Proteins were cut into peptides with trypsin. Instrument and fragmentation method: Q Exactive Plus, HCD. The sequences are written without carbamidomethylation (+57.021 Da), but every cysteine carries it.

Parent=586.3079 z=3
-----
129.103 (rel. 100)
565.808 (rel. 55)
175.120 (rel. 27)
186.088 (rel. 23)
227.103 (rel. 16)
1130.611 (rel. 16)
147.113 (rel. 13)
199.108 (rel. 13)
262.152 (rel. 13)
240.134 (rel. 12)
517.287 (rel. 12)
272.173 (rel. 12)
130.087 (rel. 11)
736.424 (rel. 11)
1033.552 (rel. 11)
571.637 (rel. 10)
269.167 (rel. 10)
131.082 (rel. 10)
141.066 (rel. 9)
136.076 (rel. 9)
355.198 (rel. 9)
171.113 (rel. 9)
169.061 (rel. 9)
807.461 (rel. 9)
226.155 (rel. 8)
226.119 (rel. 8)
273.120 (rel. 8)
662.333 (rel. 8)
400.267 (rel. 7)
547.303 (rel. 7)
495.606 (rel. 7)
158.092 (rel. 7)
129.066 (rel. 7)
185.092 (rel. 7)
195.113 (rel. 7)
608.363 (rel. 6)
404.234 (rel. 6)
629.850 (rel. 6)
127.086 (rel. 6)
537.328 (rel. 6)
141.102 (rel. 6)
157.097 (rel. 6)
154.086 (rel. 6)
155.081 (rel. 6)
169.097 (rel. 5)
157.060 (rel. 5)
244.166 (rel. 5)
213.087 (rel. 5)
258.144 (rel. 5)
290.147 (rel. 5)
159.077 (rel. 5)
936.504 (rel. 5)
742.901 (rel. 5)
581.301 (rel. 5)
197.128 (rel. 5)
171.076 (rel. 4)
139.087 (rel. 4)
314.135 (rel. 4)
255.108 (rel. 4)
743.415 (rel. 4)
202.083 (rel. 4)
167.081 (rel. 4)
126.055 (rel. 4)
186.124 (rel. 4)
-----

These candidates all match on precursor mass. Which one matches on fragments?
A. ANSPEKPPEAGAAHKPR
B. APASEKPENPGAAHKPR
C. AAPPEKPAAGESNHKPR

A (ANSPEKPPEAGAAHKPR).

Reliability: firm
Peak annotations: 158.092 a2, 169.061 b2-NH3, 175.120 y1, 186.088 b2, 255.108 b3-H2O, 269.167 y4++, 272.173 y2, 273.120 b3, 314.135 internal SPE, 355.198 internal PEK, 400.267 y3, 404.234 y8++, 495.606 y14+++, 517.287 y10++, 537.328 y4, 565.808 y11++, 608.363 y5, 629.850 y12++, 736.424 y7, 742.901 y14++, 807.461 y8, 936.504 y9, 1033.552 y10, 1130.611 y11